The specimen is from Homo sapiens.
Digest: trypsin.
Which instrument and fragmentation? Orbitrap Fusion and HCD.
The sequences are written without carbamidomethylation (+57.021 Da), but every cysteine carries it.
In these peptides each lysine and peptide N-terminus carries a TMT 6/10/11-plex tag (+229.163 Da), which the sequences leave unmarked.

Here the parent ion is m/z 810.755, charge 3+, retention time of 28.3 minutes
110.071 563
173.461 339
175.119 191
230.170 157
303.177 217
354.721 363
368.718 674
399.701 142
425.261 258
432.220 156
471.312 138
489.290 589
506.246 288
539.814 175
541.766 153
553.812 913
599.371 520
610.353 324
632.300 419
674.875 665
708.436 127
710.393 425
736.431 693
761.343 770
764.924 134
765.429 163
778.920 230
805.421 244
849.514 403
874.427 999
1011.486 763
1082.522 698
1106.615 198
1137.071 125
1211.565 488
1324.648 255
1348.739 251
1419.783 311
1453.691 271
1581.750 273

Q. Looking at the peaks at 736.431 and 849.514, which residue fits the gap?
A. The match is leucine or isoleucine (L/I): gap 113.083, residue mass 113.084.

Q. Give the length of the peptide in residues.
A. Residue count: 19.

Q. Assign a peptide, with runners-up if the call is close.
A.
#1 LQQHIQELEAHLEAEEGAR | confident

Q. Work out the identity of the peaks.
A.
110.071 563 immonium H
173.461 339 ?
175.119 191 y1
230.170 157 cleaved tag
303.177 217 y3
354.721 363 ?
368.718 674 b4(2+)
399.701 142 ?
425.261 258 b5(2+)
432.220 156 y4
471.312 138 b2
489.290 589 b6(2+)
506.246 288 y9(2+)
539.814 175 ?
541.766 153 y10(2+)
553.812 913 b7(2+)
599.371 520 b3
610.353 324 b8(2+)
632.300 419 y6
674.875 665 b9(2+)
708.436 127 a4
710.393 425 b10(2+)
736.431 693 b4
761.343 770 y7
764.924 134 ?
765.429 163 ?
778.920 230 b11(2+)
805.421 244 ?
849.514 403 b5
874.427 999 y8
1011.486 763 y9
1082.522 698 y10
1106.615 198 b7
1137.071 125 ?
1211.565 488 y11
1324.648 255 y12
1348.739 251 b9
1419.783 311 b10
1453.691 271 y13
1581.750 273 y14

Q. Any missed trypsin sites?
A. There are none.

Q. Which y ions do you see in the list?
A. y1, y3, y4, y6, y7, y8, y9, y10, y11, y12, y13 and y14.